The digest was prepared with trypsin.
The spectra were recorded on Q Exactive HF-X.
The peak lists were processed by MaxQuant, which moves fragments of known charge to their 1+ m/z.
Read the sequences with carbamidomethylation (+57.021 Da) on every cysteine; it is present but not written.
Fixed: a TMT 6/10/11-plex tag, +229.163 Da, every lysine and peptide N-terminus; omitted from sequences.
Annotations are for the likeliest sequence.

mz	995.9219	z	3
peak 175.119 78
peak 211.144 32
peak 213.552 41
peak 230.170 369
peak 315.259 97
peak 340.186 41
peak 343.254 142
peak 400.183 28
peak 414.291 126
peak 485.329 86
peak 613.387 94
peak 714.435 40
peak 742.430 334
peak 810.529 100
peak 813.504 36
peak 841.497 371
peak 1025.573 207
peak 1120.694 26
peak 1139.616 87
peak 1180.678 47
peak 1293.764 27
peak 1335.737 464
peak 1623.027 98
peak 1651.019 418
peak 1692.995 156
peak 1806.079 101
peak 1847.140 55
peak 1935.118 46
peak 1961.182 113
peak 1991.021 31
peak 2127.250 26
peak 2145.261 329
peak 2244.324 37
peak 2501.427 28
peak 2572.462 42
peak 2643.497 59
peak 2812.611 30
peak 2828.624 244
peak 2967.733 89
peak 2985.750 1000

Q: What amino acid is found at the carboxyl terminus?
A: R = arginine.

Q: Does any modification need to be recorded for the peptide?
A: Negative.

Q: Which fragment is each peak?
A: 175.119 y1, 1025.573 y9, 1139.616 y10, 1335.737 y12, 1692.995 y13, 1806.079 y14, 1935.118 y15, 2244.324 y18, 2501.427 y20, 2572.462 y21, 2643.497 y22, 343.254 b1, 414.291 b2, 485.329 b3, 613.387 b4, 742.430 b5, 841.497 b6, 1180.678 b9, 1293.764 b10, 1651.019 b11, 1847.140 b13, 1961.182 b14, 2145.261 b16, 2127.250 b16-H2O, 315.259 a1, 714.435 a5, 813.504 a6, 1623.027 a11, 2985.750 parent, 211.144 internal PI, 340.186 internal PIE, 400.183 internal AAQE, 810.529 internal PIEIK, 230.170 tag ion

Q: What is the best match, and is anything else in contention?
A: IAAQEVPIEIKPVNPSPLSQLQR (almost certain, 99%)

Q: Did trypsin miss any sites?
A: No site was missed.

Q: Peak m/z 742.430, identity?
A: m/z: 742.430 | Ion: b5 | Description: the first 5 residues (IAAQE), charge 1+